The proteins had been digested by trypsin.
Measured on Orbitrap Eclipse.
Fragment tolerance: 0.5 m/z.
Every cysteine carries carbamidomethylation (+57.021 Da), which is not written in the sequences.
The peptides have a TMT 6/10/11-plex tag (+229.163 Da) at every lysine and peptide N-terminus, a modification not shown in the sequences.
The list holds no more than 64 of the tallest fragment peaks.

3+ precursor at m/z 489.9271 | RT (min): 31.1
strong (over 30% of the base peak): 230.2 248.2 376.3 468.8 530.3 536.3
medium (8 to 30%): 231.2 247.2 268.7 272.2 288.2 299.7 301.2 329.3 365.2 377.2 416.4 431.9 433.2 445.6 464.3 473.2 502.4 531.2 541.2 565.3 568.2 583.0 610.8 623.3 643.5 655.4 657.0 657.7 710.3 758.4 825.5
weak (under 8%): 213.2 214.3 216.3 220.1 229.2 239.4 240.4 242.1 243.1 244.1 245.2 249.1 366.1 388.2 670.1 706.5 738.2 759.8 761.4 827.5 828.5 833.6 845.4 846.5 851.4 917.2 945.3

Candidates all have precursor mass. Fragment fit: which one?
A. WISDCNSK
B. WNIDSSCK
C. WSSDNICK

Choice B, WNIDSSCK. Matches (b and y ions) = 2 for A, 11 for B and 4 for C.

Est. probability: 99%
Peak annotations: y_1 (376.3), y_2 (536.3), y_2^2 (268.7), y_3 (623.3), y_4 (710.3), y_5 (825.5), b_1 (416.4), b_2 (530.3), b_3 (643.5), b_4 (758.4), b_5 (845.4), b_5-H2O (827.5), a_2 (502.4), y_1 13C (377.2), b_2 13C (531.2), b_5-H2O 13C (828.5), b_5 13C (846.5)